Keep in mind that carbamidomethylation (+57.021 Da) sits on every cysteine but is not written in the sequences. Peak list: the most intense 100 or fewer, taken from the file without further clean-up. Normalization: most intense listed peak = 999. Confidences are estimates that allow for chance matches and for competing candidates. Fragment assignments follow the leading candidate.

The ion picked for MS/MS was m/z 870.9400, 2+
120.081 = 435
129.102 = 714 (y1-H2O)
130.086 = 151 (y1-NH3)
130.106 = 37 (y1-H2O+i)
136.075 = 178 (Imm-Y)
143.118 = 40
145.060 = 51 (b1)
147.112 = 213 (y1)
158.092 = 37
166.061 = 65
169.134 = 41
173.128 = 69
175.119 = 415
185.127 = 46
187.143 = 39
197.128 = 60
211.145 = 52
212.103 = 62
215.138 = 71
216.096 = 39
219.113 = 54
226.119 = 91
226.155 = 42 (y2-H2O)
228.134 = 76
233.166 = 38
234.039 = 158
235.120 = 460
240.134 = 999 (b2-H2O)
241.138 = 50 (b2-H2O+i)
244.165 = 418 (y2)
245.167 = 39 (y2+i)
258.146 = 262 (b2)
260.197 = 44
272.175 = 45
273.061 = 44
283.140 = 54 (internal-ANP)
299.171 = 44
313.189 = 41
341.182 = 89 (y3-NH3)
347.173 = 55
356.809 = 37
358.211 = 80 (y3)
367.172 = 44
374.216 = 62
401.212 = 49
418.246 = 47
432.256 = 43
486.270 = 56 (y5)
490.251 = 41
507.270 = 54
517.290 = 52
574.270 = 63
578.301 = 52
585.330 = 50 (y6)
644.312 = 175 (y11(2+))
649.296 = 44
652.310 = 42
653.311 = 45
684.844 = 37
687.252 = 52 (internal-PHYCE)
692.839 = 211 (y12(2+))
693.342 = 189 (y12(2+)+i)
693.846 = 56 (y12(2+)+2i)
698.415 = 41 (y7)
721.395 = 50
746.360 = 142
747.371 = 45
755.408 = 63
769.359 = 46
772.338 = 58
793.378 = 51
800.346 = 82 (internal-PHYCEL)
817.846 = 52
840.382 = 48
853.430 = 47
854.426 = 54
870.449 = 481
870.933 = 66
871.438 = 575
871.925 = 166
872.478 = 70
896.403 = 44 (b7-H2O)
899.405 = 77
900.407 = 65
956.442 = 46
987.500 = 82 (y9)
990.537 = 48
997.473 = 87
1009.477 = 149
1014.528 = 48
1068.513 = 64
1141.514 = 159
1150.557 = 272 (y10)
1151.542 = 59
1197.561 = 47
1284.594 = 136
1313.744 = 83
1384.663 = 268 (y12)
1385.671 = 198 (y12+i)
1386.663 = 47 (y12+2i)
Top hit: [+43.0058]-TLVPHYCELVGANPK
Chance of being right: 0.99
Molecular formula: C77H121N21O23S | Matched intensity: 45% | Observed mass: 1739.865 Da
Probable second peptide in the scan: AGVAFFHLQDYDQAR [z=2] - y1 175.119, b3 228.134, b4 299.171, y3 374.216, y5 652.310

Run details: The sample was sourced from Homo sapiens. Enzymatic digestion was performed using trypsin. The experiment used HCD for fragmentation.